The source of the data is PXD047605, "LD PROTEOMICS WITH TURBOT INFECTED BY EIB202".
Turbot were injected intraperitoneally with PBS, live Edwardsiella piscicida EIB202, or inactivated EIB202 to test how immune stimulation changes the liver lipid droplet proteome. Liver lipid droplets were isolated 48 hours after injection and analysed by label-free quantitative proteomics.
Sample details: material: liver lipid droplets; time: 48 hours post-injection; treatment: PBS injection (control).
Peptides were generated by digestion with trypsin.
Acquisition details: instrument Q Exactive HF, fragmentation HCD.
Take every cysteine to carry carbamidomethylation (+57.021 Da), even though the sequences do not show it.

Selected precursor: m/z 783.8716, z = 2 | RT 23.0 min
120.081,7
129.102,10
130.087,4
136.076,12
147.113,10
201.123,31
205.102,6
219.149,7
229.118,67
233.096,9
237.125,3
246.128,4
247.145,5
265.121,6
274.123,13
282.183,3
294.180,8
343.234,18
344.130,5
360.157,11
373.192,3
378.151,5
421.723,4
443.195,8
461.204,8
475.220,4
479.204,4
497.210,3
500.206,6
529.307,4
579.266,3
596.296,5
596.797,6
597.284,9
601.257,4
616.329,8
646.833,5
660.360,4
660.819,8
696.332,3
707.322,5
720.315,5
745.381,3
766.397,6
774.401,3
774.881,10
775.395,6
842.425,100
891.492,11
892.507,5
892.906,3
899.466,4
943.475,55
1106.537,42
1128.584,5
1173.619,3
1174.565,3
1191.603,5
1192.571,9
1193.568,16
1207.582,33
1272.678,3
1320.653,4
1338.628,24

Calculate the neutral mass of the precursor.
Evaluating 2 × (m/z − 1.00728) gives 1565.729 Da.

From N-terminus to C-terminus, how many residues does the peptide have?
Residues: 14.

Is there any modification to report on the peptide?
Negative.

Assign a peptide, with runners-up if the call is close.
VEMTYTPESGEPVK
Probability: 99%
Other possibilities: none

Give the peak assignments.
129.102 → y1-H2O
130.087 → y1-NH3
136.076 → Imm-Y
147.113 → y1
201.123 → a2
205.102 → int MT-CO
229.118 → b2
233.096 → int MT
237.125 → int TY-CO
265.121 → int TY
343.234 → y3
360.157 → b3
373.192 → y7²⁺
421.723 → y8²⁺
443.195 → b4-H2O
461.204 → b4
497.210 → int MTYT
616.329 → y6
660.819 → y12-H2O²⁺
745.381 → y7
842.425 → y8
943.475 → y9
1106.537 → y10
1207.582 → y11
1338.628 → y12

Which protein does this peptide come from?
Isocitrate dehydrogenase [NADP] (idh1, A0A8D3AT62), residues 161 to 174; the same sequence is also encoded elsewhere (other genes: 2).

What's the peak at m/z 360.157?
The signal at m/z 360.157 corresponds to b3, namely the first 3 residues (VEM), charge 1+.

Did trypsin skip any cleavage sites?
No site was missed.